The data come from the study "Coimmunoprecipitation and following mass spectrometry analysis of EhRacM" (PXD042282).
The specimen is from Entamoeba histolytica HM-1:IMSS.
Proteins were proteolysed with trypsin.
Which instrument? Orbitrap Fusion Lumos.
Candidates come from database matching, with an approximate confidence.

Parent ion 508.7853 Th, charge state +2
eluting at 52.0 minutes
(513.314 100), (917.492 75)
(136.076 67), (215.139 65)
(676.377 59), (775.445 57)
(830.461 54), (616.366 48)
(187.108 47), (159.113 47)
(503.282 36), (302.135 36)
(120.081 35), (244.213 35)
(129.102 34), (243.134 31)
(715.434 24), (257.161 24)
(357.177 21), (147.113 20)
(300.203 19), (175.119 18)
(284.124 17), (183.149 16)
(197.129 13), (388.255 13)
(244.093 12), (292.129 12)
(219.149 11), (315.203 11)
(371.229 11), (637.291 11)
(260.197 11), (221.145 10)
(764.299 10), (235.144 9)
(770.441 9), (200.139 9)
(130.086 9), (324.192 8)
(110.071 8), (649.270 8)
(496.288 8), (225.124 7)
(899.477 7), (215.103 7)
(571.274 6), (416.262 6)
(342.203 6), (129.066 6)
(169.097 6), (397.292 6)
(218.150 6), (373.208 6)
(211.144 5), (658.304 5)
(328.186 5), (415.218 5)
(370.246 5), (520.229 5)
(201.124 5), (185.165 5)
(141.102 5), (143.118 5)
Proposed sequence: VSDVIDQLK
Confidence: very strong
Mass error: +1.1 ppm; Intensity explained: 41%; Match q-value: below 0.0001; From protein: Leucine-rich repeat containing protein (EHI_177990, C4M553); Organism: Entamoeba histolytica; Precursor neutral mass: 1015.556 Da; Order not shown by the fragments: none
Assigned peaks: 147.113: y1 | 260.197: y2 | 388.255: y3 | 503.282: y4 | 616.366: y5 | 715.434: y6 | 830.461: y7 | 917.492: y8 | 187.108: b2 | 302.135: b3 | 129.102: y1-H2O | 130.086: y1-NH3 | 370.246: y3-H2O | 371.229: y3-NH3 | 899.477: y8-H2O | 169.097: b2-H2O | 284.124: b3-H2O | 159.113: a2 | 328.186: internal DVI | 357.177: internal IDQ | 415.218: internal SDVI